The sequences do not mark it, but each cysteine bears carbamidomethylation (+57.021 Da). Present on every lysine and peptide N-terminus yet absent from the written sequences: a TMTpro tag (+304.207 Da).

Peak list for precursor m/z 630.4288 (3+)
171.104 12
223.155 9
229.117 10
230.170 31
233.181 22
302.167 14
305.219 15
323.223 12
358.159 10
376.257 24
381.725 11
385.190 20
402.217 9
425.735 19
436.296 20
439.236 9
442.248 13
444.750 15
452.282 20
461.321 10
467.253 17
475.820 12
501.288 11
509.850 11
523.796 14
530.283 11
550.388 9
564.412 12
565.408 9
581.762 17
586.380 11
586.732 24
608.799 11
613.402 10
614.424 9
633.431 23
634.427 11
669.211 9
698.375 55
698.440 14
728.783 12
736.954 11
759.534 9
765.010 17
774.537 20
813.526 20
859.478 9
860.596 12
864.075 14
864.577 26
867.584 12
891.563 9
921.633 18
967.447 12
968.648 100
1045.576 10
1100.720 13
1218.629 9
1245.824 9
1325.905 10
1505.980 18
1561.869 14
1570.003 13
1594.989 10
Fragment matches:
- y2 +KL, 564.412
- y4 +PI, 774.537
- y5++ +P, 436.296
- y6 +P, 968.648
- b1 +A, 376.257
- b3 +LK, 921.633
- b3++, 461.321
- b4++ +P, 509.850
- b7 +PPI, 1325.905
Rank 1: ALKPPPIKL 95%
PTMs: only the fixed ones | Precursor mass error: -2.6 ppm | Intensity explained: 22% | Bond coverage: 5 of 8 | From protein: X-ray repair cross-complementing protein 6 (XRCC6, P12956) | Location: 280-288 | Organism: Homo sapiens | Measured neutral mass: 1888.265 Da | Termini: one end was not made by the enzyme | Order not shown by the fragments: L2-K3, P6-I7, K8-L9

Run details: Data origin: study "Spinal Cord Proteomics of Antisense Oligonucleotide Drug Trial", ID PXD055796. Taxonomy: Homo sapiens. Experimental condition: run type: fraction series; material: spinal cord tissue; extract: high-pH reversed-phase peptide fraction; fraction: 56. Proteins were subjected to digestion with trypsin. The peptide ions were fragmented by HCD; the mass spectrometer was Orbitrap Astral.